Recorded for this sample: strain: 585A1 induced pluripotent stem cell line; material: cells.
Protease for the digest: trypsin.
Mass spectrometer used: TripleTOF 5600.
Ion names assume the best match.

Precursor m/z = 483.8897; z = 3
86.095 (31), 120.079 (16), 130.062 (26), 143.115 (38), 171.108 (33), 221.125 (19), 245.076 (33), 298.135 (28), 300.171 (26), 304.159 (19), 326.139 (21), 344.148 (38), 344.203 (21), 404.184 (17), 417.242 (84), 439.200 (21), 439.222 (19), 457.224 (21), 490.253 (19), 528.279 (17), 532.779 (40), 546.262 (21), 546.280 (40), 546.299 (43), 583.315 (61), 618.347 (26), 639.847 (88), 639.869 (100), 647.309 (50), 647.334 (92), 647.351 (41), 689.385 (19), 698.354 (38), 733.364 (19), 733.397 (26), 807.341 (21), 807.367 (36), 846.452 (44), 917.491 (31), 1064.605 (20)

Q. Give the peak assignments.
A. y2 +ER = 304.159, y3 +L = 417.242, y4 +E = 546.280, y5 +T = 647.334, y6 +C[Carbamidomethyl] = 807.367, y6²⁺ = 404.184, b2 +ED = 245.076, b3 +V = 344.148, b4 +L = 457.224, y4-H2O = 528.279, b3-H2O = 326.139, b4-H2O = 439.222, imm. L/I = 86.095

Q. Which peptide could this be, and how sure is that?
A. EDVLWC[Carbamidomethyl]TELER
Certainty: 0.99

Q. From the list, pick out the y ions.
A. y2, y3, y4, y5 and y6.

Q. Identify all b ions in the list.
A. b2, b3 and b4.

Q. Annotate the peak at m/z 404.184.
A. The peak at m/z 404.184 is the ion y6²⁺, which here means the last 6 residues (CTELER), charge 2+.